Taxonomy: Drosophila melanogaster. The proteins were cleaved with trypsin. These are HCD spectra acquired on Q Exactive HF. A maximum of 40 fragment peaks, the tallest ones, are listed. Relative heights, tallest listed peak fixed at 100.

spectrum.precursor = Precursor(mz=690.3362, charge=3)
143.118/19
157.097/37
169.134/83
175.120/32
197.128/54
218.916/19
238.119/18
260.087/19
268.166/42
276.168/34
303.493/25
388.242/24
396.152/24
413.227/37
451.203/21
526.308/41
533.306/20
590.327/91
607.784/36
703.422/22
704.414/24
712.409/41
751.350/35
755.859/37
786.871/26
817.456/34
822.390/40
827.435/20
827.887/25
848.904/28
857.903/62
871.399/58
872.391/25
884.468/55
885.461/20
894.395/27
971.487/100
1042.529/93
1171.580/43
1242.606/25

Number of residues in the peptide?
Number of residues: 22.

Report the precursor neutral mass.
Computed: 2067.987 Da. Method: (m/z − 1.00728) × 3.

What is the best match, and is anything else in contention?
ASPVAAASGDAEASGDSVLHTR (prob. 99%)

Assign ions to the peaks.
175.120 -> y1+ +R, 276.168 -> y2+ +T, 413.227 -> y3+ +H, 526.308 -> y4+ +L, 712.409 -> y6+ +SV, 827.435 -> y7+ +D, 884.468 -> y8+ +G, 971.487 -> y9+ +S, 1042.529 -> y10+ +A, 1171.580 -> y11+ +E, 1242.606 -> y12+ +A, 751.350 -> y15++ +SGD, 786.871 -> y16++ +A, 822.390 -> y17++ +A, 857.903 -> y18++ +A, 848.904 -> y18-H2O++, 238.119 -> b3-H2O+, 169.134 -> internal PV-CO, 197.128 -> internal PV, 260.087 -> internal SGD, 268.166 -> internal PVA

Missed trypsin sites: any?
Zero.

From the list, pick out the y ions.
y1, y2, y3, y4, y6, y7, y8, y9, y10, y11, y12, y15, y16, y17 and y18.

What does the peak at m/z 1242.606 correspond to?
The ion y12+ gives the peak at m/z 1242.606; it corresponds to the last 12 residues (AEASGDSVLHTR), charge 1+.

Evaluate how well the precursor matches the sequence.
The error is +2.2 ppm, given a calculated m/z of 690.3347.